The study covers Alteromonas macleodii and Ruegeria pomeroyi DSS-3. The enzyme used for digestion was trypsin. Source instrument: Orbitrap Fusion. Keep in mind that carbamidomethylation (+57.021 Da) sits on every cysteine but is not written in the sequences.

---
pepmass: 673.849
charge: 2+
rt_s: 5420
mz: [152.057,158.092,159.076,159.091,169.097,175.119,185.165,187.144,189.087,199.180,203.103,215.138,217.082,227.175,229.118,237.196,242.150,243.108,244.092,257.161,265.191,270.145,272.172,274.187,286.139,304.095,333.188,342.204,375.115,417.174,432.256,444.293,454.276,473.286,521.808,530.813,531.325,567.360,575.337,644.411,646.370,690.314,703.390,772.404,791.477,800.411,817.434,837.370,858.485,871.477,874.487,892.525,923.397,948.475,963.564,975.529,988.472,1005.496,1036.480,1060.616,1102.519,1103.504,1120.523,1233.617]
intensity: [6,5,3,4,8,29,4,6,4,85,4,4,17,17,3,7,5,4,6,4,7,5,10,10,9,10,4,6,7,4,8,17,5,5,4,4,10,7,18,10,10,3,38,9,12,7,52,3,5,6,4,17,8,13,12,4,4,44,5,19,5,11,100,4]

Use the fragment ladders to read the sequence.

The precursor at m/z 673.849 with charge 2+ has a neutral mass of 1345.683 Da.

y ions, from the C-terminus, starting at water plus a proton (19.018):
y1 175.119: +156.101 = R
y2 274.187: +99.068 = V
y4 444.293: +170.106 = possibly A + V, or G + L/I (order not shown)
y5 575.337: +131.044 = M
y6 646.370: +71.033 = A
y7 703.390: +57.020 = G
y8 817.434: +114.044 = N
y9 948.475: +131.041 = M
y10 1005.496: +57.021 = G
y11 1120.523: +115.027 = D
y12 1233.617: +113.094 = L/I
Subtracting the last y ion from MH+: 113.07 = L/I

b-ion series, N-terminus onward, starting at 1.007 (a proton):
b2 227.175: +226.168 = tentatively L/I + L/I
b3 342.204: +115.029 = D

Sequence with mass gaps: LLDGMNGAM<170.106>VR. Mass does not tell L from I, so L stands for either.

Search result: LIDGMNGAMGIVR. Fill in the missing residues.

Gap 170.106 -> GI (170.106)
Whole peptide: calculated 1345.685 Da, measured 1345.683.

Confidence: near certain
Annotation:
ion	m/z
y11+	1120.523
a2+	199.180
y8+	817.434
y10+	1005.496
y7+	703.390
y1+	175.119
y5+	575.337
b2+	227.175
y4+	444.293
y9+	948.475
y11-NH3+	1103.504
y6+	646.370
int DGM	304.095
y2+	274.187
int IDG	286.139
y8-NH3+	800.411
b3+	342.204
y11-H2O+	1102.519
y1-NH3+	158.092
y2-NH3+	257.161
y12+	1233.617
y10-NH3+	988.472
int NGA	243.108
int ID	229.118